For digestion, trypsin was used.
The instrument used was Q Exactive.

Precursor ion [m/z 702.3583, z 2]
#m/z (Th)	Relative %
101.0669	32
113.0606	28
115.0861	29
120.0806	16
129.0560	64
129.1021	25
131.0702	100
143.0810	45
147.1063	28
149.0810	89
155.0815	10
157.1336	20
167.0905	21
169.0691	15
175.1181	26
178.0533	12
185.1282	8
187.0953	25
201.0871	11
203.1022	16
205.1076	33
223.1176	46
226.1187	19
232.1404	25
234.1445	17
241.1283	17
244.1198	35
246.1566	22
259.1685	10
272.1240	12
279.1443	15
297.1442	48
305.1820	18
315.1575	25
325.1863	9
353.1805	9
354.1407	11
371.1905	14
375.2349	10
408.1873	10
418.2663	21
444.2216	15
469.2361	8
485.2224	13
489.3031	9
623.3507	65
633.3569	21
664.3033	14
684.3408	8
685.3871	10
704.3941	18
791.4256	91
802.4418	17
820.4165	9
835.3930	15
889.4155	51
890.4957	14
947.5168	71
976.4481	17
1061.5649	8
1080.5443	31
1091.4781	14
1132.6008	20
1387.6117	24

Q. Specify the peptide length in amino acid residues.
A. Its length is 15 residues.

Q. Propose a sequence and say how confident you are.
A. AAEGQGVSASQLASK
How sure: very high
Could also be: -

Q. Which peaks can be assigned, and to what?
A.
115.0861	a(2)+
129.1021	y(1)-H2O+
143.0810	b(2)+
234.1445	y(2)+
272.1240	b(3)+
305.1820	y(3)+
418.2663	y(4)+
633.3569	y(6)+
704.3941	y(7)+
791.4256	y(8)+
890.4957	y(9)+
947.5168	y(10)+
1132.6008	y(12)+

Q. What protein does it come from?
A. assimilatory sulfite reductase (ferredoxin) (LOC112281345, A0A2K1KLS5, Physcomitrium patens), residues 651 to 665.

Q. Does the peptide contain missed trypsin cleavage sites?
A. No missed cleavages.

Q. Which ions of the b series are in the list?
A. b2 and b3.